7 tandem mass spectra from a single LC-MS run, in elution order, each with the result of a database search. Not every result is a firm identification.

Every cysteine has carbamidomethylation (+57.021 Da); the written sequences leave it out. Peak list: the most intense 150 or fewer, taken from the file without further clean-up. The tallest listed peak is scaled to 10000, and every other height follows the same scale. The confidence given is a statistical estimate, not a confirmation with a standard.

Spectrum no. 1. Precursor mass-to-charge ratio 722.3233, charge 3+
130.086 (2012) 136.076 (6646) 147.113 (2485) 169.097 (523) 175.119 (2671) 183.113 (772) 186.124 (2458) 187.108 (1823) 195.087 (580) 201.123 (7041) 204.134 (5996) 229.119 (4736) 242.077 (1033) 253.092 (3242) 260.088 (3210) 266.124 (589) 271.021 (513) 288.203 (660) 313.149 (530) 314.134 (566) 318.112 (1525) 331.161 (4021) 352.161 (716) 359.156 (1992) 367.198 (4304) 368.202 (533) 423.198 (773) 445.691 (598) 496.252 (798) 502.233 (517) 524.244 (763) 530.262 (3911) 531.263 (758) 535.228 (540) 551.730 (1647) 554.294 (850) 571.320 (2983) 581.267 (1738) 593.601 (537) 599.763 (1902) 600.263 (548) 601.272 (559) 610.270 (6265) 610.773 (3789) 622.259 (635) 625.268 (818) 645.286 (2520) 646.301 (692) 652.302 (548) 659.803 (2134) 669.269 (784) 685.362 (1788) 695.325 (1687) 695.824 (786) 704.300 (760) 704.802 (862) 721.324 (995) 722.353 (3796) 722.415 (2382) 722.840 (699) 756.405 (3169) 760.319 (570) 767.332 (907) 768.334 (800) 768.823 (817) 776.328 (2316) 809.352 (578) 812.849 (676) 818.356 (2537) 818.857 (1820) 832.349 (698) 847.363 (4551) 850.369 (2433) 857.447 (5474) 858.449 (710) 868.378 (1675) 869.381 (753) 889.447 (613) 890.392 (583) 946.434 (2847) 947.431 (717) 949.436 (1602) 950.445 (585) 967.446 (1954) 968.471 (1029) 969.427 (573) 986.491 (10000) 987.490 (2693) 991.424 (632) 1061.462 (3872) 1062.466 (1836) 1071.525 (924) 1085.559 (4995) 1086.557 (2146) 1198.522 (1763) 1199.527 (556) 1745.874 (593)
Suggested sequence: VETGHQDTVHDVAMDYYGK
Posterior probability: 99%
Modifications: none
Peak identities:
* 130.09 = y_1-NH3
* 136.08 = Y immonium
* 147.11 = y_1
* 186.12 = y_2-H2O
* 187.11 = y_2-NH3
* 195.09 = int GH
* 201.12 = a_2
* 204.13 = y_2
* 229.12 = b_2
* 253.09 = int HD
* 266.12 = int HQ
* 318.11 = int AMD
* 352.16 = int VHD
* 367.20 = y_3
* 368.20 = y_3+i
* 423.20 = int HDVA
* 496.25 = a_5
* 524.24 = b_5
* 530.26 = y_4
* 531.26 = y_4+i
* 599.76 = y_10^2
* 600.26 = y_10^2+i
* 610.27 = b_11^2
* 610.77 = b_11^2+i
* 645.29 = y_5
* 652.30 = b_6
* 659.80 = b_12^2
* 695.33 = b_13^2
* 695.82 = b_13^2+i
* 767.33 = b_7
* 768.33 = b_7+i
* 776.33 = y_6
* 809.35 = b_15-H2O^2
* 812.85 = y_14-NH3^2
* 818.36 = b_15^2
* 818.86 = b_15^2+i
* 847.36 = y_7
* 850.37 = b_8-H2O
* 868.38 = b_8
* 869.38 = b_8+i
* 946.43 = y_8
* 947.43 = y_8+i
* 949.44 = b_9-H2O
* 950.45 = b_9-H2O+i
* 967.45 = b_9
* 1061.46 = y_9
* 1062.47 = y_9+i
* 1198.52 = y_10
* 1199.53 = y_10+i

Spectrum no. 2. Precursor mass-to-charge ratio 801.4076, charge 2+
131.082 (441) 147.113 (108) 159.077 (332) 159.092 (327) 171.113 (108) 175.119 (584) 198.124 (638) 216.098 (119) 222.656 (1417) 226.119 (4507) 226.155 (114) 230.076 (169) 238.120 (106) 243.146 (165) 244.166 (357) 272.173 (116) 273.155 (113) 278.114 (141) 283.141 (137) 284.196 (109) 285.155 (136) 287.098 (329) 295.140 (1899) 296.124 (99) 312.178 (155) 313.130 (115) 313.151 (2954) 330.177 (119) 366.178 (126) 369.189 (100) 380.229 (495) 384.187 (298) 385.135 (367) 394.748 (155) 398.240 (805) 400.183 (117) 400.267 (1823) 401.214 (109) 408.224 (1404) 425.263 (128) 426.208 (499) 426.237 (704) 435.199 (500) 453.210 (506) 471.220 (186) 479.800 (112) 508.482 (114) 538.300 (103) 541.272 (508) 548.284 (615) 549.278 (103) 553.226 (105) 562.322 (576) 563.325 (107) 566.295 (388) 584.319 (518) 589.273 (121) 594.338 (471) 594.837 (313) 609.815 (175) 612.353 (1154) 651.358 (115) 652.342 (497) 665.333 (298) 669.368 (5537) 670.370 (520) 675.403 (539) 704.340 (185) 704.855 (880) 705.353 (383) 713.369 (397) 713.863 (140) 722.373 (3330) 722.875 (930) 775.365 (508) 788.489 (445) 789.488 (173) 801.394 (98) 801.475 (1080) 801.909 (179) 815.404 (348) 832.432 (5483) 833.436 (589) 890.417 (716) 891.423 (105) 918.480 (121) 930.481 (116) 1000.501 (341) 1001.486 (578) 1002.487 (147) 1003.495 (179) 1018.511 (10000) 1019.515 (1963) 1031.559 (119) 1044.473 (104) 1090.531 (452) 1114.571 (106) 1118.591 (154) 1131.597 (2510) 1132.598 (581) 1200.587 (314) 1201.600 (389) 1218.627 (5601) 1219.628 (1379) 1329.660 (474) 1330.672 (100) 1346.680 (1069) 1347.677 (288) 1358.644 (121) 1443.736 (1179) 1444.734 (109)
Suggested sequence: SAPQSIWYGPDRPK
Posterior probability: 99%
Modifications: none
Taxon: Cajanus cajan
Peak identities:
* 131.08 = a_2
* 147.11 = y_1
* 159.08 = b_2
* 159.09 = W immonium
* 198.12 = int PQ-CO
* 216.10 = int QS
* 226.12 = int PQ
* 226.16 = y_2-H2O
* 238.12 = b_3-H2O
* 244.17 = y_2
* 295.14 = int PQS-H2O
* 313.15 = int PQS
* 366.18 = b_4-H2O
* 369.19 = int PDR
* 384.19 = b_4
* 400.27 = y_3
* 426.21 = int GPDR
* 426.24 = int PQSI
* 453.21 = b_5-H2O
* 471.22 = b_5
* 566.30 = y_9^2
* 594.34 = y_5-H2O
* 609.82 = y_10^2
* 651.36 = y_6-H2O
* 652.34 = y_6-NH3
* 665.33 = y_11-NH3^2
* 669.37 = y_6
* 670.37 = y_6+i
* 713.37 = y_12-H2O^2
* 722.37 = y_12^2
* 722.88 = y_12^2+i
* 815.40 = y_7-NH3
* 832.43 = y_7
* 833.44 = y_7+i
* 1000.50 = y_8-H2O
* 1001.49 = y_8-NH3
* 1002.49 = y_8-NH3+i
* 1003.50 = y_8-NH3+2i
* 1018.51 = y_8
* 1019.52 = y_8+i
* 1114.57 = y_9-NH3
* 1131.60 = y_9
* 1132.60 = y_9+i
* 1201.60 = y_10-NH3
* 1218.63 = y_10
* 1219.63 = y_10+i
* 1329.66 = y_11-NH3
* 1330.67 = y_11-NH3+i
* 1346.68 = y_11
* 1347.68 = y_11+i
* 1358.64 = b_12
* 1443.74 = y_12
* 1444.73 = y_12+i

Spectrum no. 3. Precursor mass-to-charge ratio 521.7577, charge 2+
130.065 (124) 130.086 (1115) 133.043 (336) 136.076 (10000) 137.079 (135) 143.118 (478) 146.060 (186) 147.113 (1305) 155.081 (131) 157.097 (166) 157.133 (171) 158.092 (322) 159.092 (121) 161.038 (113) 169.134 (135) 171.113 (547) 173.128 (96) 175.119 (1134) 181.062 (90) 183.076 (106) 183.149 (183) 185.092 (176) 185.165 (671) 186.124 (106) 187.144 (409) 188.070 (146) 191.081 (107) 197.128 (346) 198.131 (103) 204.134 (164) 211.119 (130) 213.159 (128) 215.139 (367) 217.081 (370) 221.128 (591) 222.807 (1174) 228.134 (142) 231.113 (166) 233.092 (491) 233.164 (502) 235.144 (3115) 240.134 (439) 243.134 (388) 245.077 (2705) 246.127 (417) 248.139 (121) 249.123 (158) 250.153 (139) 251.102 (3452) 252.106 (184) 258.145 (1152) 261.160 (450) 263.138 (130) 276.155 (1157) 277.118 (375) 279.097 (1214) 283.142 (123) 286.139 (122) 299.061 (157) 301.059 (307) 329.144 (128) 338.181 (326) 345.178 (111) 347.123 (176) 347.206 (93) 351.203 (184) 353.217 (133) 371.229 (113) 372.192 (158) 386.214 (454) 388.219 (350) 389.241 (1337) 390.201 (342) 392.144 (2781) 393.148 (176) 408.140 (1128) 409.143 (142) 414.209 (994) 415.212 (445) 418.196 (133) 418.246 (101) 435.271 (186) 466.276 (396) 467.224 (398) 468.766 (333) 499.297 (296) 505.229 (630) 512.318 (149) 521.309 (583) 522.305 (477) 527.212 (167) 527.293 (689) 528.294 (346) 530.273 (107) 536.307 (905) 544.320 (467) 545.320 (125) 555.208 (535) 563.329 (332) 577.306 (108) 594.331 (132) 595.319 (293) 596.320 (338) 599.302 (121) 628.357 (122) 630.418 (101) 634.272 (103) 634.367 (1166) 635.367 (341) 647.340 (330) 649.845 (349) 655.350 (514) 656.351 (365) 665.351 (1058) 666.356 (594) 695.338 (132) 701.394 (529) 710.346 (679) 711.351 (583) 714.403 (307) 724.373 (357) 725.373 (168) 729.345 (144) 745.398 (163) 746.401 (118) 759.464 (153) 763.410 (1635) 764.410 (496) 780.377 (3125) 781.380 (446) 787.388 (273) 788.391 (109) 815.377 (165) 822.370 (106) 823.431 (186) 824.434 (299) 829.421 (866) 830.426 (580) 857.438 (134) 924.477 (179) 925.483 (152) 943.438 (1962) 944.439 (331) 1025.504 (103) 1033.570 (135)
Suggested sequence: VYDEFLEK
Posterior probability: 50%
Close rivals: VYDEFIEK (50%)
Peak identities under the best match:
* 130.09 = y_1-NH3
* 136.08 = Y immonium
* 137.08 = Y immonium+i
* 147.11 = y_1
* 235.14 = a_2
* 258.15 = y_2-H2O
* 263.14 = b_2
* 276.16 = y_2
* 371.23 = y_3-H2O
* 372.19 = int EFL-H2O
* 389.24 = y_3
* 390.20 = int EFL
* 392.14 = int DEF
* 393.15 = int DEF+i
* 408.14 = int YDE
* 409.14 = int YDE+i
* 505.23 = int DEFL
* 536.31 = y_4
* 555.21 = int YDEF
* 647.34 = y_5-H2O
* 665.35 = y_5
* 666.36 = y_5+i
* 780.38 = y_6
* 781.38 = y_6+i
* 943.44 = y_7
* 944.44 = y_7+i

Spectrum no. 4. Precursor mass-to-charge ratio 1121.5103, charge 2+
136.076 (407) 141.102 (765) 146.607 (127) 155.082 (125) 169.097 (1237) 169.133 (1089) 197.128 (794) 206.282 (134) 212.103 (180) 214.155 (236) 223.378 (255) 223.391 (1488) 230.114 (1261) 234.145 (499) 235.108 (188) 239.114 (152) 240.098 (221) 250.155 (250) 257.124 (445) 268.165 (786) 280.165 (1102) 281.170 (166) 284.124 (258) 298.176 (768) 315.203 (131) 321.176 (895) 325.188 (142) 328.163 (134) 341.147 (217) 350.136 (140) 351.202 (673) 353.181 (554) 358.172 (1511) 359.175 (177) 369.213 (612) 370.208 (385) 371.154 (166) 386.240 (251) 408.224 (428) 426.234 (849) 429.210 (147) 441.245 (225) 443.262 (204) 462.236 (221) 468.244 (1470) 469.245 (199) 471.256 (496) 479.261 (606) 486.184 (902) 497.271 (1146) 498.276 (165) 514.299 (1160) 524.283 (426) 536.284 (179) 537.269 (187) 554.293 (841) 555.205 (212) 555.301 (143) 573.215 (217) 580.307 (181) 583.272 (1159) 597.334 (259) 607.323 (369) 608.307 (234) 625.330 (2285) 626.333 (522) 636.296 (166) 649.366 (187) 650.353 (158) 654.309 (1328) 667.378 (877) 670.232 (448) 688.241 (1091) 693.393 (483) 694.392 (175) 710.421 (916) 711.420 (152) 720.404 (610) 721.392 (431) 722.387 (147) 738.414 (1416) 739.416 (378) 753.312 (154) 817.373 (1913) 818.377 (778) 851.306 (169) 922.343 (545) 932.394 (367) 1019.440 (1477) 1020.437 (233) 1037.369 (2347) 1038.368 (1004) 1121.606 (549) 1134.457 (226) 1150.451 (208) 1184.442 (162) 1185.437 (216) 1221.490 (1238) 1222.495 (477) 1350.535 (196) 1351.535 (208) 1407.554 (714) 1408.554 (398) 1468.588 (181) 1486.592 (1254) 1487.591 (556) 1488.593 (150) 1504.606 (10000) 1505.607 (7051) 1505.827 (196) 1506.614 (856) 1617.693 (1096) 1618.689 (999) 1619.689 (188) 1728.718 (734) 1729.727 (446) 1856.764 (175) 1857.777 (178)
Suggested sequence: APVTQQLPGESDSDYADFSSK
Posterior probability: 99%
Modifications: none
Taxon: Cajanus cajan
Peak identities:
* 136.08 = Y immonium
* 141.10 = a_2
* 155.08 = int PG
* 169.10 = b_2
* 169.13 = int PV-CO
* 197.13 = int PV
* 212.10 = int TQ-H2O
* 230.11 = int TQ
* 234.15 = y_2
* 235.11 = int YA
* 250.16 = b_3-H2O
* 257.12 = int QQ
* 268.17 = b_3
* 280.17 = int PVT-H2O
* 281.17 = int PVT-H2O+i
* 284.12 = int PGE
* 298.18 = int PVT
* 321.18 = y_3
* 350.14 = int DYA
* 351.20 = b_4-H2O
* 358.17 = int TQQ
* 359.18 = int TQQ+i
* 369.21 = b_4
* 370.21 = int QQL
* 371.15 = int PGES
* 426.23 = int PVTQ
* 468.24 = y_4
* 469.25 = y_4+i
* 471.26 = int TQQL
* 479.26 = b_5-H2O
* 486.18 = int PGESD
* 497.27 = b_5
* 498.28 = b_5+i
* 554.29 = int PVTQQ
* 555.30 = int PVTQQ+i
* 573.22 = int PGESDS
* 583.27 = y_5
* 597.33 = a_6
* 607.32 = b_6-H2O
* 608.31 = b_6-NH3
* 625.33 = b_6
* 626.33 = b_6+i
* 636.30 = y_6-H2O
* 654.31 = y_6
* 667.38 = int PVTQQL
* 710.42 = a_7
* 711.42 = a_7+i
* 720.40 = b_7-H2O
* 721.39 = b_7-NH3
* 738.41 = b_7
* 739.42 = b_7+i
* 817.37 = y_7
* 818.38 = y_7+i
* 932.39 = y_8
* 1019.44 = y_9
* 1020.44 = y_9+i
* 1134.46 = y_10
* 1221.49 = y_11
* 1222.50 = y_11+i
* 1350.54 = y_12
* 1351.54 = y_12+i
* 1407.55 = y_13
* 1408.55 = y_13+i
* 1486.59 = y_14-H2O
* 1487.59 = y_14-H2O+i
* 1488.59 = y_14-H2O+2i
* 1504.61 = y_14
* 1505.61 = y_14+i
* 1506.61 = y_14+2i
* 1617.69 = y_15
* 1618.69 = y_15+i
* 1619.69 = y_15+2i
* 1728.72 = y_16-NH3
* 1729.73 = y_16-NH3+i

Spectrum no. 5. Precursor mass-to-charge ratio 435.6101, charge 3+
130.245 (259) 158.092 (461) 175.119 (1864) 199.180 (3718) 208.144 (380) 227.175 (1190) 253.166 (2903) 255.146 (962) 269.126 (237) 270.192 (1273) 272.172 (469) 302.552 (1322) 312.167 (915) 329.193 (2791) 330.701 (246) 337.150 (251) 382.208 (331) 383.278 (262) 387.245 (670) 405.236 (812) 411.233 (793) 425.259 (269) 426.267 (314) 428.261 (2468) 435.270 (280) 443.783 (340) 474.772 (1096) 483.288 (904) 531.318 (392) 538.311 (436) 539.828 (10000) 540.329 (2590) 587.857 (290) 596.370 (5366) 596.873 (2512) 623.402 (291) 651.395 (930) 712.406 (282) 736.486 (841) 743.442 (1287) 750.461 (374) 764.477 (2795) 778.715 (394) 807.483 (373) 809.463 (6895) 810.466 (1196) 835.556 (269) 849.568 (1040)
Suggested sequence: LLLRPGNLVGPR
Posterior probability: 99%
Modifications: none
Taxon: Cajanus cajan
Peak identities:
* 158.09 = y_1-NH3
* 175.12 = y_1
* 199.18 = a_2
* 227.18 = b_2
* 255.15 = y_2-NH3
* 269.13 = int PGN
* 270.19 = int LR
* 272.17 = y_2
* 312.17 = y_3-NH3
* 329.19 = y_3
* 382.21 = int PGNL
* 383.28 = int LLR
* 405.24 = y_8^2
* 411.23 = y_4-NH3
* 428.26 = y_4
* 474.77 = y_9-NH3^2
* 483.29 = y_9^2
* 531.32 = y_10-NH3^2
* 539.83 = y_10^2
* 540.33 = y_10^2+i
* 587.86 = y_11-NH3^2
* 596.37 = y_11^2
* 596.87 = y_11^2+i
* 712.41 = y_7
* 736.49 = a_7
* 764.48 = b_7
* 809.46 = y_8
* 810.47 = y_8+i

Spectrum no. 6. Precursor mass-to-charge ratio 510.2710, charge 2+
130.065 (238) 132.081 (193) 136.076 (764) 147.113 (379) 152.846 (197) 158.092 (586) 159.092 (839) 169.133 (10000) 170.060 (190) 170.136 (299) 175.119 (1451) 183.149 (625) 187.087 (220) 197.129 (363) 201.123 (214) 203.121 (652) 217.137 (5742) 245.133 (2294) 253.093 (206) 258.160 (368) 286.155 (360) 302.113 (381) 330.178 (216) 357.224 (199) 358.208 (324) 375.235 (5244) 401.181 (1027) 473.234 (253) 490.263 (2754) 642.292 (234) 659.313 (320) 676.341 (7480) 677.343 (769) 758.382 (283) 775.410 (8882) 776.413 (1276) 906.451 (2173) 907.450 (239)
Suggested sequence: LMVWDLSR
Posterior probability: 99%
Modifications: none
Taxon: Cajanus cajan
Peak identities:
* 158.09 = y_1-NH3
* 159.09 = W immonium
* 175.12 = y_1
* 201.12 = int LS
* 217.14 = a_2
* 245.13 = b_2
* 258.16 = int VW-CO
* 286.16 = int VW
* 302.11 = int WD
* 357.22 = y_3-H2O
* 358.21 = y_3-NH3
* 375.24 = y_3
* 401.18 = int VWD
* 473.23 = y_4-NH3
* 490.26 = y_4
* 659.31 = y_5-NH3
* 676.34 = y_5
* 677.34 = y_5+i
* 775.41 = y_6
* 776.41 = y_6+i
* 906.45 = y_7
* 907.45 = y_7+i

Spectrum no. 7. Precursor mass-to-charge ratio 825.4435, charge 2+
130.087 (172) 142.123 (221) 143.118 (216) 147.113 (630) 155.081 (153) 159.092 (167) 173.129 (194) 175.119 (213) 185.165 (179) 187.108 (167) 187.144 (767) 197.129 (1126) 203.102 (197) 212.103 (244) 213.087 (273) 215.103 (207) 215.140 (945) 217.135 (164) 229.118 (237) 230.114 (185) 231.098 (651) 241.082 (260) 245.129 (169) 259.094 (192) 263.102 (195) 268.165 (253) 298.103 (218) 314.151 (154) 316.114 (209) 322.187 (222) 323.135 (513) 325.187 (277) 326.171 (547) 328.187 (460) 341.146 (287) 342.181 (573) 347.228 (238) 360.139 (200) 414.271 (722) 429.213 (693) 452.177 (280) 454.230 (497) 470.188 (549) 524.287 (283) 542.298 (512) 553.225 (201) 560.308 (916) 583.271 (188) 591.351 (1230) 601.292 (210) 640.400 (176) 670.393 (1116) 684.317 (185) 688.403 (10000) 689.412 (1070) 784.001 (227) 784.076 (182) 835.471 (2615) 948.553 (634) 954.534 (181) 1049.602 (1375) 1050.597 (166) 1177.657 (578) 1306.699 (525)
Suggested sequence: ITEEGATLFPPFSLK
Posterior probability: 99%
Modifications: none
Taxon: Cajanus cajan
Peak identities:
* 130.09 = y_1-NH3
* 147.11 = y_1
* 187.14 = a_2
* 197.13 = b_2-H2O
* 203.10 = int TE-CO
* 212.10 = int GAT-H2O
* 213.09 = int TE-H2O
* 215.14 = b_2
* 217.14 = int FP-CO
* 230.11 = int GAT
* 231.10 = int TE
* 241.08 = int EE-H2O
* 245.13 = int FP
* 259.09 = int EE
* 298.10 = int EEG-H2O
* 316.11 = int EEG
* 326.17 = b_3-H2O
* 342.18 = int FPP
* 347.23 = y_3
* 360.14 = int TEE
* 429.21 = int PPFS
* 542.30 = int PPFSL
* 583.27 = b_6-H2O
* 591.35 = y_5
* 601.29 = b_6
* 670.39 = y_6-H2O
* 684.32 = b_7-H2O
* 688.40 = y_6
* 689.41 = y_6+i
* 835.47 = y_7
* 948.55 = y_8
* 1049.60 = y_9
* 1050.60 = y_9+i
* 1177.66 = y_11
* 1306.70 = y_12

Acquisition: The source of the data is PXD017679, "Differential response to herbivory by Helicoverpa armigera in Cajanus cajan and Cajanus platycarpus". The biological material was derived from Cajanus cajan. Leaf protein extraction, FASP digestion with trypsin, C18 stage-tip cleanup, LC-MS/MS on Q Exactive HF. Digestion enzyme: trypsin. MS/MS acquired on Q Exactive HF.